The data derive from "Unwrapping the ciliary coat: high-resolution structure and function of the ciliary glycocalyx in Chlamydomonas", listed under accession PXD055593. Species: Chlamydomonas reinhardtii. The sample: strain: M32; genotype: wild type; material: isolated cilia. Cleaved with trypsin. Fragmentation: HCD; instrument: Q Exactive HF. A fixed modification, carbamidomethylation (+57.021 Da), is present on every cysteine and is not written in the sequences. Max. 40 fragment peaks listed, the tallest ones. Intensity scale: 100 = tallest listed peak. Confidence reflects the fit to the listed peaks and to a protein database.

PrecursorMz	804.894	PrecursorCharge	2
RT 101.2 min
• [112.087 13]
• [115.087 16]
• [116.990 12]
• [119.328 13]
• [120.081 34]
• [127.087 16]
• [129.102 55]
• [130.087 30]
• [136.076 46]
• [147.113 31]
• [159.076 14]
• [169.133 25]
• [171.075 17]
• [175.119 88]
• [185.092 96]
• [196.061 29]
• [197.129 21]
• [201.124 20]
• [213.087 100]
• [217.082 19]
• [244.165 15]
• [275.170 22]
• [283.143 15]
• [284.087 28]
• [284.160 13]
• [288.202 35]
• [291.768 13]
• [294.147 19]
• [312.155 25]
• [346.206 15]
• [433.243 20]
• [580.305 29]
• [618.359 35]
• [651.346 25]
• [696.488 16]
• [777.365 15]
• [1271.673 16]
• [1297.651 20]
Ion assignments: 147.113 [y(1)], 275.170 [y(3)], 346.206 [y(4)], 433.243 [y(5)], 580.305 [y(6)], 651.346 [y(7)], 1297.651 [y(13)], 213.087 [b(2)], 312.155 [b(3)], 129.102 [y(1)-H2O], 130.087 [y(1)-NH3], 201.124 [y(2)-NH3], 294.147 [b(3)-H2O], 185.092 [a(2)], 284.160 [a(3)], 159.076 [int(SA)], 169.133 [int(PV-CO)], 197.129 [int(PV)], 217.082 [int(TD)], 120.081 [immonium F]
Rank 1: DPVTTDDTIAFSAGAK
Est. probability: 99%
Could also be: none
Theoretical neutral mass: 1607.7679 Da | Matched intensity: 59% | Observed mass: 1607.773 Da | Cleavage: one end was not made by the enzyme | Order taken from the database: D1-P2, T4-I9, G14-A15